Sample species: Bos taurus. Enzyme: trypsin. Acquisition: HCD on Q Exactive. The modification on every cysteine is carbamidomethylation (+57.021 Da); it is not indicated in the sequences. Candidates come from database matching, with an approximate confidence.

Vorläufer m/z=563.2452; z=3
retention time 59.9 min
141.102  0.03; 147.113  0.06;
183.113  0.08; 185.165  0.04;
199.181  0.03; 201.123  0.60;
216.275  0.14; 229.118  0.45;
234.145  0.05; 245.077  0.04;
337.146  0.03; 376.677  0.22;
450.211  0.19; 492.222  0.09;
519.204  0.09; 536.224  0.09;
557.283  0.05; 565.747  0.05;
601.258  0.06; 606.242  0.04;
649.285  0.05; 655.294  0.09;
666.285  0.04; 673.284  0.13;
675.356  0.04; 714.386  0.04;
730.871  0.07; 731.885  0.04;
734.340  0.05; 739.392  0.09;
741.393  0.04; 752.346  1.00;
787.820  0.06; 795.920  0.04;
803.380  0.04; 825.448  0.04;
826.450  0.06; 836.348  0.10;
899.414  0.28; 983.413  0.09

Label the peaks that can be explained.
m/z 201.123: a2
m/z 229.118: b2
m/z 673.284: y5
m/z 836.348: y6
m/z 536.224: y4
m/z 983.413: y7
m/z 601.258: y9++
m/z 787.820: y12++
m/z 565.747: y8++
m/z 337.146: y5++

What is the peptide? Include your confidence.
LDEEAFFYHSNCR
Conf.: high, 99%
Other contenders: none close

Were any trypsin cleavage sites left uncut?
The peptide contains none.

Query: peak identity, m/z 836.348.
The ion observed at m/z 836.348 is y6. It represents the last 6 residues (YHSNCR), charge 1+.

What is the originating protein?
Thymocyte nuclear protein 1 (THYN1, A0AAA9TG00), residues 108 to 120.

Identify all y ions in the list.
y4, y5, y6, y7, y8, y9 and y12.